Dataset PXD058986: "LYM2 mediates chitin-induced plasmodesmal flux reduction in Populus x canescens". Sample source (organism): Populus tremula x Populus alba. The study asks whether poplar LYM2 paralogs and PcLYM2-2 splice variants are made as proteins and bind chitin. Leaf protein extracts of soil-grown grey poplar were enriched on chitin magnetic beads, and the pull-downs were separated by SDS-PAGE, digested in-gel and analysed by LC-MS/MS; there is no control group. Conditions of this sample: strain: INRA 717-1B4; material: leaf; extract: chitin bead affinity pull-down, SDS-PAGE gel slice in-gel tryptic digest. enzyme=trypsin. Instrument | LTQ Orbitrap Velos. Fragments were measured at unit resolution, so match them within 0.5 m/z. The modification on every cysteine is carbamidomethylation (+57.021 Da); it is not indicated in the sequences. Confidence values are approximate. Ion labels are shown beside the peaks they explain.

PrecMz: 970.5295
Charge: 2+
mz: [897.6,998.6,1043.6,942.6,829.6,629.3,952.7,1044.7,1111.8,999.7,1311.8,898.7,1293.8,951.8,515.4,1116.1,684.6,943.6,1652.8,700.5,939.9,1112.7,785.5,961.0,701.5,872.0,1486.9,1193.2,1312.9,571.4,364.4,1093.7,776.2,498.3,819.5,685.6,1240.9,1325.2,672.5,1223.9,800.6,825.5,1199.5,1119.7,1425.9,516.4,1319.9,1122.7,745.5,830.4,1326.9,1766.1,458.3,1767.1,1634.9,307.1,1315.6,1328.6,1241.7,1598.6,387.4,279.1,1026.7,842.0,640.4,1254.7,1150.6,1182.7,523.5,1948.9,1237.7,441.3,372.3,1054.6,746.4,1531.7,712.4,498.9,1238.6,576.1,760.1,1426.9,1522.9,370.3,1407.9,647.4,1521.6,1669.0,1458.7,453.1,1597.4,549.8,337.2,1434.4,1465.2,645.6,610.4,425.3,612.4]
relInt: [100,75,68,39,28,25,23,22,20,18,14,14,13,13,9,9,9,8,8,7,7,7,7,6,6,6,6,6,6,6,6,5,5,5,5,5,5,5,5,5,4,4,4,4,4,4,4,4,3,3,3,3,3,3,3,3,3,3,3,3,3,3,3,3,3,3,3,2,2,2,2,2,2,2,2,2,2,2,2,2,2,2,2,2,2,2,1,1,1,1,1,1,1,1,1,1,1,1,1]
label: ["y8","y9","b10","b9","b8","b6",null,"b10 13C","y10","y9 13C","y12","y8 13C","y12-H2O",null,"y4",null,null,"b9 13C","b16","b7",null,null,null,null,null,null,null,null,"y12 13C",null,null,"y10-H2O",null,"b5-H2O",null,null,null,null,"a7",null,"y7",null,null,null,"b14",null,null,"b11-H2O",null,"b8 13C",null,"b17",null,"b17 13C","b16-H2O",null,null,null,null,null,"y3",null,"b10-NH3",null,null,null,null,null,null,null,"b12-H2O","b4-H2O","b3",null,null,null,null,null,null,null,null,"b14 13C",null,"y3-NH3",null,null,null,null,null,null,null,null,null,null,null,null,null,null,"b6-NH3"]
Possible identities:
#1 (pyro)-QFISGIAELTPDAVQVLR (99%)
Chemical formula: C88H142N22O27
Mass error: +1.5 ppm
Share of listed intensity explained: 68%
Precursor neutral mass: 1939.044 Da
Stretches of unproven order: Q1-I3, S4-I6, D12-V14